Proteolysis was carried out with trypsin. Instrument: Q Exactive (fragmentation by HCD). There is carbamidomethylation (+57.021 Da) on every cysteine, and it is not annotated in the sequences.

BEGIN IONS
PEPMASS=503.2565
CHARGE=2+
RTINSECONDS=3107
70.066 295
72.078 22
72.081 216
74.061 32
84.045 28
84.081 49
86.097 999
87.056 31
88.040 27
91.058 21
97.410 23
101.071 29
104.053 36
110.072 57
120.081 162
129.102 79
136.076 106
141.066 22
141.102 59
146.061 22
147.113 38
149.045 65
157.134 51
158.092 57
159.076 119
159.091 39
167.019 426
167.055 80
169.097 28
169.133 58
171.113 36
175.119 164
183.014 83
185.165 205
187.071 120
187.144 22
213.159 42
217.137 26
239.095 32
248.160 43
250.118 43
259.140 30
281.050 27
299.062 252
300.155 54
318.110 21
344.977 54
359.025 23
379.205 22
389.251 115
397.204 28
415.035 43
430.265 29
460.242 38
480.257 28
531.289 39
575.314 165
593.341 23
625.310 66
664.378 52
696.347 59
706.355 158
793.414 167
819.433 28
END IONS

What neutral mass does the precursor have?
From (m/z − 1.00728) × 2 we get 1004.498 Da.

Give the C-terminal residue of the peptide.
R, that is, arginine.

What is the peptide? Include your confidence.
DALMADITR
Est. probability: 98%
Alternatives: none in contention

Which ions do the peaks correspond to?
74.061 = imm T; 86.097 = imm L/I; 88.040 = a1; 104.053 = imm M; 158.092 = y1-17; 159.076 = a2; 175.119 = y1; 187.071 = b2; 259.140 = y2-17; 300.155 = b3; 318.110 = int(MAD); 389.251 = y3; 575.314 = y5; 706.355 = y6; 819.433 = y7